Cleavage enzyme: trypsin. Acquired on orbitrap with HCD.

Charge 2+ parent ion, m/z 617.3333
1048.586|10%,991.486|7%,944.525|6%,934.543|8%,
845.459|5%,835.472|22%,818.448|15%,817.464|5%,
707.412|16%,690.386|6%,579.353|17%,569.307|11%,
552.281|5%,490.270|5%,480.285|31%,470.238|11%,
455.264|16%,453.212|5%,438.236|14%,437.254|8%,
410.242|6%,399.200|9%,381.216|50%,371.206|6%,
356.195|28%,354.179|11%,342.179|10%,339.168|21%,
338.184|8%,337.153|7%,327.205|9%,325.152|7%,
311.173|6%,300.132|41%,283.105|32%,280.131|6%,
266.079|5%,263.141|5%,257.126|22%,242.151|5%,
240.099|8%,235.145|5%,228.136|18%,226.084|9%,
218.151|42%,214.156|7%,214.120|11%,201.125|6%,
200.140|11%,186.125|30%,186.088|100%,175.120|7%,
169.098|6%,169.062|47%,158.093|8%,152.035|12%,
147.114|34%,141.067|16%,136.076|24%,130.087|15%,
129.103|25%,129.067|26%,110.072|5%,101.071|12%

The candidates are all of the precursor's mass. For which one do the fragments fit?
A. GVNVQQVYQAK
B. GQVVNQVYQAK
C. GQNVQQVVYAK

Choice C (GQNVQQVVYAK). Matched fragment ions of the b and y series: 2 for A, 4 for B and 12 for C.

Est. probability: 0.99
Marked peaks:
101.07: Imm-Q
129.10: y1-18
130.09: y1-17
136.08: Imm-Y
147.11: y1
158.09: a2
169.06: b2-17
186.09: b2
186.13: internal NV-28
200.14: y2-18
201.13: y2-17
214.12: internal NV
218.15: y2
228.14: internal VQ
235.15: internal VY-28
257.13: internal QQ
263.14: internal VY
283.11: b3-17
300.13: b3
327.21: internal QVV
342.18: internal QNV
356.20: internal VQQ
371.21: a4
381.22: y3
399.20: b4
455.26: internal VQQV
470.24: internal QNVQ
480.29: y4
490.27: internal QVVY
579.35: y5
690.39: y6-17
707.41: y6
818.45: y7-17
835.47: y7
934.54: y8
1048.59: y9